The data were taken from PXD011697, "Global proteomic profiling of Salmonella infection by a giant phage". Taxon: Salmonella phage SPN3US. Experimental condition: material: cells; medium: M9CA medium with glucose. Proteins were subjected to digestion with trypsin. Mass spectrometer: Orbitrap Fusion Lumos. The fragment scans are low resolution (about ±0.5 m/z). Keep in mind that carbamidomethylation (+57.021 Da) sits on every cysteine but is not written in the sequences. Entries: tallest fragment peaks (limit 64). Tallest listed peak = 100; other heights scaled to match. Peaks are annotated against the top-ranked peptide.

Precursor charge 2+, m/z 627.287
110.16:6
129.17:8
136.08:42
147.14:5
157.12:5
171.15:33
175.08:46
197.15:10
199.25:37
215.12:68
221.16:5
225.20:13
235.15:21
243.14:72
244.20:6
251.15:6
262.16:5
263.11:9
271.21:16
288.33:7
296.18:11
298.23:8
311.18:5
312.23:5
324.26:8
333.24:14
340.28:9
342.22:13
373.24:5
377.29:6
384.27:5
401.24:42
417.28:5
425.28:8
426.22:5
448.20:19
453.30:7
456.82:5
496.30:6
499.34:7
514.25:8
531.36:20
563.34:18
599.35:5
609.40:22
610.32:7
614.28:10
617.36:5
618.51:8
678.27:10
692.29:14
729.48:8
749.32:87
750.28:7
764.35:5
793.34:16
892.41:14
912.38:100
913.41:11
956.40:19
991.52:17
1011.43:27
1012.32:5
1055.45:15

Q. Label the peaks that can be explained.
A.
ion	m/z
immonium Y	136.08
y1-H2O	157.12
y1	175.08
a2	215.12
b2-H2O	225.20
b2	243.14
y2	262.16
b3-H2O	324.26
y3	333.24
b3	342.22
y4	448.20
y8(2+)	456.82
y5	563.34
p-H2O(2+)	618.51
y6	692.29
y7	749.32
y7 M+1	750.28
y8	912.38
y8 M+1	913.41
y9	1011.43
y9 M+1	1012.32

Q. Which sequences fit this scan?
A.
1) ELVYGEDDASR (confident, 99%)

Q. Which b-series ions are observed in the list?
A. b2 and b3.